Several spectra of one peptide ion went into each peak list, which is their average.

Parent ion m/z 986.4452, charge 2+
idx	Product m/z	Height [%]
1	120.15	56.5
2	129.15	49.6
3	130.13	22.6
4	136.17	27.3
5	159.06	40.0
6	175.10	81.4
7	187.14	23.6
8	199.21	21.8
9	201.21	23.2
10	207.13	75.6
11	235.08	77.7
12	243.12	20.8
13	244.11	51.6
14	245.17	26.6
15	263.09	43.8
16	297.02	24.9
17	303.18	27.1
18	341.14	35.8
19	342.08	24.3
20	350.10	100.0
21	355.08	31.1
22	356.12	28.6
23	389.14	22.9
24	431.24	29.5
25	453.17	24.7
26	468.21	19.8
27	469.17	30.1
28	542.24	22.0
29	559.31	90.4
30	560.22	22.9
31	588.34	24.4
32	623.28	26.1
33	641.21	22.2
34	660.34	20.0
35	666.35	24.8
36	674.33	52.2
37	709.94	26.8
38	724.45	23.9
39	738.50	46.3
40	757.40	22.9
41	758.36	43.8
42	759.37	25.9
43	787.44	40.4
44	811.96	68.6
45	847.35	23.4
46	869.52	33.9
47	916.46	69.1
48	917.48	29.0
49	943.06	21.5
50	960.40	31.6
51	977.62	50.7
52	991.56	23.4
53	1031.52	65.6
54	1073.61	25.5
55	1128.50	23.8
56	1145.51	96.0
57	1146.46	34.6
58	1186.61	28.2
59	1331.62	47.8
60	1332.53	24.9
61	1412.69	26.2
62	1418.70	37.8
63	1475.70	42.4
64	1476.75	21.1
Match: SFDFGSWNDELDQQKR
ID confidence: 0.99
Modifications: none | Molecular formula: C86H122N24O30 | Bond coverage: 15 of 15 | From protein: Acetolactate synthase 1, chloroplastic (ALS1, Q41768) | Position in protein: 402-417
Ion assignments: {"350.10": "b(3)", "1145.51": "y(9)", "559.31": "y(4)", "175.10": "y(1)", "235.08": "b(2)", "207.13": "a(2)", "916.46": "y(7)", "811.96": "y(13)(2+)", "1031.52": "y(8)", "120.15": "imm. F", "674.33": "y(5)", "977.62": "parent-H2O(2+)", "1331.62": "y(10)", "738.50": "y(12)(2+)", "1475.70": "y(12)", "787.44": "y(6)", "159.06": "imm. W", "1418.70": "y(11)", "1146.46": "y(9) M+1", "869.52": "y(14)(2+)", "469.17": "a(4)", "431.24": "y(3)", "917.48": "y(7) M+1", "303.18": "y(2)", "709.94": "y(11)(2+)", "623.28": "b(6)-H2O", "1332.53": "y(10) M+1", "666.35": "y(10)(2+)", "1128.50": "y(9)-NH3", "560.22": "y(4) M+1", "641.21": "b(6)", "542.24": "y(4)-NH3", "943.06": "y(15)(2+)", "1476.75": "y(12) M+1"}

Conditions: organism=Zea mays. The experiment used HCD for fragmentation. Fragments were measured at unit resolution, so match them within 0.5 m/z.